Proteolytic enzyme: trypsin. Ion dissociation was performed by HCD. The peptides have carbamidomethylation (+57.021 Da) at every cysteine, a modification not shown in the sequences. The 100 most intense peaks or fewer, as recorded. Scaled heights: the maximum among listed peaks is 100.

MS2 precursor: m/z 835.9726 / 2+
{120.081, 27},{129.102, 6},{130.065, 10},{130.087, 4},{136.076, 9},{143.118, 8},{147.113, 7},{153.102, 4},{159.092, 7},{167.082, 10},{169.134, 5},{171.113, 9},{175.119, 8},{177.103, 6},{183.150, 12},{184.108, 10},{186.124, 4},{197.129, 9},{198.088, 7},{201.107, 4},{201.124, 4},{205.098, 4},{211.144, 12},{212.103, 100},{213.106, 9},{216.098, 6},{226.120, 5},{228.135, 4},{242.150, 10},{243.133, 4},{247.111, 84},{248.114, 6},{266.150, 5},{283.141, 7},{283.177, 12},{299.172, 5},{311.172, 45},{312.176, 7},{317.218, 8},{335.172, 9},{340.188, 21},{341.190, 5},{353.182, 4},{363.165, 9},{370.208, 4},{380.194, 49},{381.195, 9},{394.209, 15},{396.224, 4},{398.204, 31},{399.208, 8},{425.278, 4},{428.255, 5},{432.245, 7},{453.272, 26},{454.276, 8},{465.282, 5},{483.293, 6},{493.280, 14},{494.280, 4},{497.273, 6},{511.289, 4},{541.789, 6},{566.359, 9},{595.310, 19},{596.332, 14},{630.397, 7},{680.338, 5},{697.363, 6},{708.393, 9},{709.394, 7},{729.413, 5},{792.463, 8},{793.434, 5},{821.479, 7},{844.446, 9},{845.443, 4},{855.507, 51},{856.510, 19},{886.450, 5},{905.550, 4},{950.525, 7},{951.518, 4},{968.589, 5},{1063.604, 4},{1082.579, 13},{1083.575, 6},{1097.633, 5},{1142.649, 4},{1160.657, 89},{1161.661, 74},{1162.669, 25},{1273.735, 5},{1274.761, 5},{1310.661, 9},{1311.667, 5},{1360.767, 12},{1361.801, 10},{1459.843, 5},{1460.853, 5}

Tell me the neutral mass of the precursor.
Result 1669.931 Da; calc: (m/z − 1.00728) × 2.

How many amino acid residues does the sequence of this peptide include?
The peptide is 15 residues long.

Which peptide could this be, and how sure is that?
PNVSIPIEIIYDGLK (confidence 99%)

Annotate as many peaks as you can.
147.113: y1 | 317.218: y3 | 432.245: y4 | 595.310: y5 | 708.393: y6 | 821.479: y7 | 950.525: y8 | 1063.604: y9 | 1160.657: y10 | 1273.735: y11 | 1360.767: y12 | 1459.843: y13 | 212.103: b2 | 311.172: b3 | 398.204: b4 | 511.289: b5 | 129.102: y1-H2O | 130.087: y1-NH3 | 1142.649: y10-H2O | 380.194: b4-H2O | 493.280: b5-H2O | 184.108: a2 | 283.177: a3 | 370.208: a4 | 483.293: a5 | 143.118: internal-GL-CO | 171.113: internal-GL | 183.150: internal-IP-CO | 201.124: internal-SI | 211.144: internal-IP | 243.133: internal-IE | 340.188: internal-PIE | 453.272: internal-IPIE | 566.359: internal-PIEII | 136.076: imm. Y | 213.106: b2 isotope | 312.176: b3 isotope | 341.190: internal-PIE isotope | 381.195: b4-H2O isotope | 399.208: b4 isotope | 454.276: internal-IPIE isotope | 494.280: b5-H2O isotope | 709.394: y6 isotope | 1161.661: y10 isotope | 1162.669: y10 2nd isotope | 1460.853: y13 isotope

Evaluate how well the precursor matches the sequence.
The expected m/z is 835.9718, making the error +0.9 ppm.